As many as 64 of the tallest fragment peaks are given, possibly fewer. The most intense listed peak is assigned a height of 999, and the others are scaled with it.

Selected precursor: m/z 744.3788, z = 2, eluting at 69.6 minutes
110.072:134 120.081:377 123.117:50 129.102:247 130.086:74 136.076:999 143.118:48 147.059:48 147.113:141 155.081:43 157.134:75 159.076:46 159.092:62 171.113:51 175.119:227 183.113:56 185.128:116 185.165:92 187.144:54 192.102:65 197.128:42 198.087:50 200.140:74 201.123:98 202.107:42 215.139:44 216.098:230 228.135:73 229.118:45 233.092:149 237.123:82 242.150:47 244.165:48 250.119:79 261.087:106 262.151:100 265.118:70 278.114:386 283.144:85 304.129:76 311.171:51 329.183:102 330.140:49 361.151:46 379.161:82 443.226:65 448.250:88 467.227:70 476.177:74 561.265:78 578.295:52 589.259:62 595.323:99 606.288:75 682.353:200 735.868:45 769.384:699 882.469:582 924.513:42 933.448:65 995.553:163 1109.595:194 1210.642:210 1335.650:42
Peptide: YNTNLLSSFSVSR
Confidence in the match: 0.99
Modified residues: none; Monoisotopic mass: 1486.7416 Da; Explained intensity: 71%; Bonds covered: 10 of 12; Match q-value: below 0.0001; From protein: Cytochrome c oxidase subunit 1 (cox1, E6ZES6); Position in protein: 9-21; Taxon: Ectocarpus siliculosus; Order not shown by the fragments: Y1-N2, S10-V11
Annotation: 120.081 (Imm-F), 136.076 (Imm-Y), 175.119 (y1), 183.113 (int. LS-H2O), 198.087 (int. NT-H2O), 200.140 (int. NL-CO), 201.123 (int. LS), 216.098 (int. NT), 228.135 (int. NL), 250.119 (a2), 261.087 (b2-NH3), 262.151 (y2), 278.114 (b2), 311.171 (int. TNL-H2O), 329.183 (int. TNL), 330.140 (int. NTN), 361.151 (b3-H2O), 379.161 (b3), 443.226 (int. NTNL), 448.250 (y4), 476.177 (b4-NH3), 578.295 (y5-NH3), 589.259 (b5-NH3), 595.323 (y5), 606.288 (b5), 682.353 (y6), 735.868 (prec-NH3++), 769.384 (y7), 882.469 (y8), 995.553 (y9), 1109.595 (y10), 1210.642 (y11)

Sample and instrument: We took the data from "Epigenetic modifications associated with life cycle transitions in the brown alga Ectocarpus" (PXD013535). Organism: Ectocarpus siliculosus. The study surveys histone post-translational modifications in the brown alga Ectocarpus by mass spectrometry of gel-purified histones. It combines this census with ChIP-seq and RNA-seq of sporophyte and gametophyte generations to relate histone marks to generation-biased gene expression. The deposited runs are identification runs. Experimental condition: strain: Ec32; material: histones from isolated nuclei; extract: acid-extracted histones, SDS-PAGE gel band, protease digest. The protease here was trypsin. Instrument: Q Exactive HF-X; fragmentation: HCD.